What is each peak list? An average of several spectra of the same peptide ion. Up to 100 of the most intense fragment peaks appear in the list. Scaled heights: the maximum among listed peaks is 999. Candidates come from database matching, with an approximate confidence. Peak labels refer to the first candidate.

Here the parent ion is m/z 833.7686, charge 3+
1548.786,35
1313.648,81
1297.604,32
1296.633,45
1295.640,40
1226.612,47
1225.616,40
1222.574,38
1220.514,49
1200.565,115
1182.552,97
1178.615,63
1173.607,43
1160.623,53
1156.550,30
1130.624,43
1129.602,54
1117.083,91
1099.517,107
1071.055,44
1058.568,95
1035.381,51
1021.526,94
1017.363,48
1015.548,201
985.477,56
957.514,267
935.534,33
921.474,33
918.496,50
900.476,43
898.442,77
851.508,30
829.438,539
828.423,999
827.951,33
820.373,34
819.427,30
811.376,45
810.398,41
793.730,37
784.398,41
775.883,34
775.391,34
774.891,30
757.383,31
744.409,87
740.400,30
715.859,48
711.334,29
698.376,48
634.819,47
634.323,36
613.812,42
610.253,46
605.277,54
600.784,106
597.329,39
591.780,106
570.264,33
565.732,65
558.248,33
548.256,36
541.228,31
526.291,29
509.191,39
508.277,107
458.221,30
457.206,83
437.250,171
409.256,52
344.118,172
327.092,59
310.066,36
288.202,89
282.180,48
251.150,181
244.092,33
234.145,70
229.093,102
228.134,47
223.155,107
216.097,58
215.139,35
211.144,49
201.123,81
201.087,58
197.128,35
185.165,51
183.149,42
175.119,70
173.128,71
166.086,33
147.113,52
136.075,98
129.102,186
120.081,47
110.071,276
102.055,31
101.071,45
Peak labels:
110.071  immonium H
1015.548  b10-NH3
129.102  y1-H2O
251.150  b2
508.277  b10-NH3²⁺
223.155  a2
234.145  y2
147.113  y1
918.496  b9-NH3
1220.514  y11-H2O
166.086  y3-H2O²⁺
935.534  b9
102.055  immonium E
Putative IDs:
- HLGVEASLKPTKWDGM(ox)LASLDSK (very low)
- H(ox)LGVEASLKPTKWDGMLASLDSK (very low)
- HLGVEASLKPTKW(ox)DGMLASLDSK (very low)
Positional isomers that this scan does not fully resolve.

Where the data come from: Organism of origin: Escherichia coli. Fragmentation was carried out by HCD.